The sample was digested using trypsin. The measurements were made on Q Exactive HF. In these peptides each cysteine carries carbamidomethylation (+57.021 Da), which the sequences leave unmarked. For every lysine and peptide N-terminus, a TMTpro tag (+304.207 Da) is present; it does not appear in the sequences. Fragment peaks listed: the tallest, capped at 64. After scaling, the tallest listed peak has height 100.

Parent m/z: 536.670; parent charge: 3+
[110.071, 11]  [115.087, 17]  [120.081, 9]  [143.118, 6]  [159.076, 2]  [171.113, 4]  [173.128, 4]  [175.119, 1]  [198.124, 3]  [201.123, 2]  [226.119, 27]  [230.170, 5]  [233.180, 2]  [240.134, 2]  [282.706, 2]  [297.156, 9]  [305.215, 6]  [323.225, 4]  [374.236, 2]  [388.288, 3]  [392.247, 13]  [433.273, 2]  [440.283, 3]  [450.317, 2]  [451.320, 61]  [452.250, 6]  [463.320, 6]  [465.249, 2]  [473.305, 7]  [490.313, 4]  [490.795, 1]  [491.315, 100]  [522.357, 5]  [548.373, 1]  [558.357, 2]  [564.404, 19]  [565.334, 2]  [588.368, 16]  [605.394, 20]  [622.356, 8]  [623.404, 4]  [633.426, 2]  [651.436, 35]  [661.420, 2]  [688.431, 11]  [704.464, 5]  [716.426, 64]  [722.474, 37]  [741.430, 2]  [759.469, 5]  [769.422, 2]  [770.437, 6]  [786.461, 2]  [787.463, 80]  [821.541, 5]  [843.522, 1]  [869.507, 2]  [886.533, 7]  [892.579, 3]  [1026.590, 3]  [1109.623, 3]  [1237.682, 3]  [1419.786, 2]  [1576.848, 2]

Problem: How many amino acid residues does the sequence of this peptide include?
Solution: It has 10 residues.

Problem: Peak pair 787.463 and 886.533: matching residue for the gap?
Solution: The difference is 99.070, which corresponds to valine (V), residue mass 99.068.

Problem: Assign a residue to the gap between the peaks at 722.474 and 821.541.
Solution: The spacing comes out at 99.067. That corresponds to valine (V), residue mass 99.068.

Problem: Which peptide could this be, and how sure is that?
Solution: SVPQAVASLK, 0.99

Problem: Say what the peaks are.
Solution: y1 = 451.320 | y2 = 564.404 | y2^2 = 282.706 | y3 = 651.436 | y4 = 722.474 | y5 = 821.541 | y6 = 892.579 | b1 = 392.247 | b2 = 491.315 | b3 = 588.368 | b4 = 716.426 | b5 = 787.463 | b6 = 886.533 | y3-18 = 633.426 | y4-18 = 704.464 | b2-18 = 473.305 | b5-17 = 770.437 | b6-17 = 869.507 | b8-18 = 1026.590 | a2 = 463.320 | a4 = 688.431 | a5 = 759.469 | internal AV-28 = 143.118 | internal AS = 159.076 | internal AV = 171.113 | internal SL-28 = 173.128 | internal PQ-28 = 198.124 | internal SL = 201.123 | internal PQ = 226.119 | internal PQA = 297.156 | tag ion = 305.215

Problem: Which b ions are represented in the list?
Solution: b1, b2, b3, b4, b5 and b6.

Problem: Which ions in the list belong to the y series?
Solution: y1, y2, y3, y4, y5 and y6.

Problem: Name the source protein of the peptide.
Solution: 1-phosphatidylinositol 3-phosphate 5-kinase (Pikfyve, A0A8I5YBG1), residues 977 to 986.